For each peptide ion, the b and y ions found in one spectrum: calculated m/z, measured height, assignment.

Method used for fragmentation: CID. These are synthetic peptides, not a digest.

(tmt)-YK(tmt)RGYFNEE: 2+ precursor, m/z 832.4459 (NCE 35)
391.1460 10 y(3)
393.2336 50 b(1)
482.3106 50 b(4)^2
538.2144 10 y(4)
563.8423 140 b(5)^2
636.3327 70 y(8)^2
637.3765 220 b(6)^2
694.3979 370 b(7)^2
701.2777 20 y(5)
750.4915 340 b(2)
758.9193 999 b(8)^2
906.5925 70 b(3)
914.4003 80 y(7)
963.6140 10 b(4)
1126.6774 30 b(5)
1271.6582 80 y(8)
1273.7457 30 b(6)
1387.7887 10 b(7)

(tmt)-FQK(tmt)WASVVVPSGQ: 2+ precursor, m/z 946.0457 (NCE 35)
388.1827 170 y(4)
487.2511 50 y(5)
603.8554 120 b(6)^2
653.3896 190 b(7)^2
702.9238 679 b(8)^2
752.4580 999 b(9)^2
772.4199 10 y(8)
800.9844 30 b(10)^2
844.5004 50 b(11)^2
862.5551 30 b(3)
873.0112 70 b(12)^2
1048.6344 30 b(4)
1119.6715 40 b(5)
1206.7035 20 b(6)
1305.7720 70 b(7)
1404.8403 120 b(8)
1503.9088 370 b(9)

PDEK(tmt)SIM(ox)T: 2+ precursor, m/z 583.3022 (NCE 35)
213.0870 80 b(2)
267.1009 290 y(2)
342.1296 90 b(3)
350.1974 200 b(4)^2
380.1850 50 y(3)
393.7134 90 b(5)^2
450.2554 280 b(6)^2
467.2170 90 y(4)
477.2624 80 y(6)^2
523.7731 939 b(7)^2
534.7759 50 y(7)^2
699.3875 380 b(4)
786.4195 190 b(5)
824.4749 80 y(5)
899.5035 999 b(6)
953.5175 50 y(6)
1068.5444 20 y(7)

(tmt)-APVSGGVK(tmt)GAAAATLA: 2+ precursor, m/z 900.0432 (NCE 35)
301.2073 110 b(1)
497.3285 40 b(3)
577.8685 70 b(8)^2
584.3605 50 b(4)
606.3793 50 b(9)^2
641.8978 260 b(10)^2
651.8826 10 y(13)^2
677.4164 310 b(11)^2
698.4034 40 b(6)
712.9349 400 b(12)^2
748.4535 20 b(13)^2
749.9432 90 y(15)^2
797.4719 120 b(7)
798.9773 110 b(14)^2
855.5193 999 b(15)^2
1002.6145 70 y(9)
1154.7297 50 b(8)
1158.7043 20 y(11)
1211.7512 10 b(9)
1215.7258 50 y(12)
1282.7883 20 b(10)
1302.7579 50 y(13)
1353.8254 30 b(11)
1424.8625 20 b(12)
1498.8790 210 y(15)

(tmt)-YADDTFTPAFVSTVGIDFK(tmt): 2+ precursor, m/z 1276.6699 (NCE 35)
376.2757 90 y(1)
393.2336 60 b(1)
464.2707 50 b(2)
523.3442 689 y(2)
579.2976 460 b(3)
638.3711 160 y(3)
694.3245 749 b(4)
751.4551 70 y(4)
755.4294 30 y(12)^2
795.3722 270 b(5)
805.9532 20 y(13)^2
808.4766 490 y(5)
879.4874 280 y(14)^2
907.5450 200 y(6)
930.0112 10 y(15)^2
942.4406 400 b(6)
987.5247 40 y(16)^2
1008.5927 200 y(7)
1043.4883 699 b(7)
1045.0382 30 y(17)^2
1080.5568 20 y(18)^2
1095.6248 490 y(8)
1140.5410 70 b(8)
1194.6931 380 y(9)
1211.5781 230 b(9)
1341.7616 200 y(10)
1358.6466 220 b(10)
1412.7987 90 y(11)
1457.7150 250 b(11)
1509.8514 999 y(12)
1544.7471 30 b(12)
1610.8992 260 y(13)
1645.7947 40 b(13)
1744.8632 130 b(14)
1757.9675 100 y(14)
1801.8846 50 b(15)
1859.0153 250 y(15)
1914.9686 110 b(16)
1974.0421 210 y(16)

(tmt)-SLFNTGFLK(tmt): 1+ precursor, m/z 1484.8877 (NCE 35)
430.2863 20 b(2)
489.3598 100 y(2)
577.3547 80 b(3)
636.4282 60 y(3)
691.3976 200 b(4)
693.4497 300 y(4)
792.4453 110 b(5)
794.4974 240 y(5)
849.4668 350 b(6)
908.5403 220 y(6)
996.5352 939 b(7)
1055.6086 280 y(7)
1109.6193 999 b(8)
1168.6927 340 y(8)

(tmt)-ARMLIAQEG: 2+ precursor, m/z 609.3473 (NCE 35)
205.0819 20 y(2)
301.2073 30 b(1)
333.1405 20 y(3)
351.2201 60 b(4)^2
404.1776 20 y(4)
407.7622 120 b(5)^2
443.2807 200 b(6)^2
457.3084 40 b(2)
507.3100 999 b(7)^2
517.2617 20 y(5)
571.8313 959 b(8)^2
588.3489 60 b(3)
701.4330 90 b(4)
814.5170 240 b(5)
885.5541 230 b(6)
917.4873 40 y(8)
1013.6127 160 b(7)

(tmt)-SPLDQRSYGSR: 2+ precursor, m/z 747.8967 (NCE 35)
317.2022 80 b(1)
427.2174 50 y(7)^2
482.2358 20 y(4)
527.3391 70 b(3)
569.2678 70 y(5)
589.7993 90 y(10)^2
617.3249 30 b(9)^2
642.3660 999 b(4)
660.8409 160 b(10)^2
725.3689 90 y(6)
853.4275 529 y(7)
926.5257 30 b(6)
1013.5577 10 b(7)
1178.5913 30 y(10)
1320.6746 50 b(10)

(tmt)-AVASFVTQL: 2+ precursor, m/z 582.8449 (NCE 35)
260.1605 100 y(2)
361.2082 250 y(3)
400.2757 30 b(2)
460.2766 60 y(4)
471.3128 40 b(3)
558.3448 50 b(4)
607.3450 20 y(5)
694.3770 20 y(6)
705.4133 240 b(5)
765.4141 10 y(7)
804.4817 999 b(6)
905.5294 310 b(7)
1033.5880 10 b(8)

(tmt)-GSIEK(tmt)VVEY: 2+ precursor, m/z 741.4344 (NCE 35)
287.1917 20 b(1)
374.2237 30 b(2)
487.3078 280 b(3)
536.8420 509 b(6)^2
586.3762 490 b(7)^2
616.3503 100 b(4)
650.8975 999 b(8)^2
866.5185 90 y(5)
973.6083 10 b(5)
995.5611 50 y(6)
1072.6766 20 b(6)
1108.6451 20 y(7)
1171.7451 20 b(7)
1195.6771 20 y(8)

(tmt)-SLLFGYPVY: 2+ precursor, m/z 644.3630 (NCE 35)
378.2024 599 y(3)
541.2657 30 y(4)
543.3704 40 b(3)
598.2871 40 y(5)
690.4388 60 b(4)
745.3555 30 y(6)
747.4603 50 b(5)
910.5236 999 b(6)
1106.6448 50 b(8)

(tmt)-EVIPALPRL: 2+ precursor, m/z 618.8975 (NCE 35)
359.2128 440 b(1)
385.2558 110 y(3)
458.2812 599 b(2)
498.3398 30 y(4)
553.3502 470 b(8)^2
569.3770 30 y(5)
571.3653 909 b(3)
666.4297 999 y(6)
668.4180 40 b(4)
739.4551 390 b(5)
779.5138 360 y(7)
852.5392 699 b(6)
878.5822 430 y(8)
949.5920 10 b(7)

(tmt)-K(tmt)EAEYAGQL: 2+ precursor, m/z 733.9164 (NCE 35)
260.1605 10 y(2)
317.1819 10 y(3)
458.7788 230 b(4)^2
540.3105 350 b(5)^2
551.2824 20 y(5)
575.8290 509 b(6)^2
587.4281 40 b(1)
604.3398 300 b(7)^2
668.3691 999 b(8)^2
680.3250 10 y(6)
716.4707 60 b(2)
787.5078 30 b(3)
916.5504 110 b(4)
1079.6138 90 b(5)
1150.6509 90 b(6)
1207.6724 90 b(7)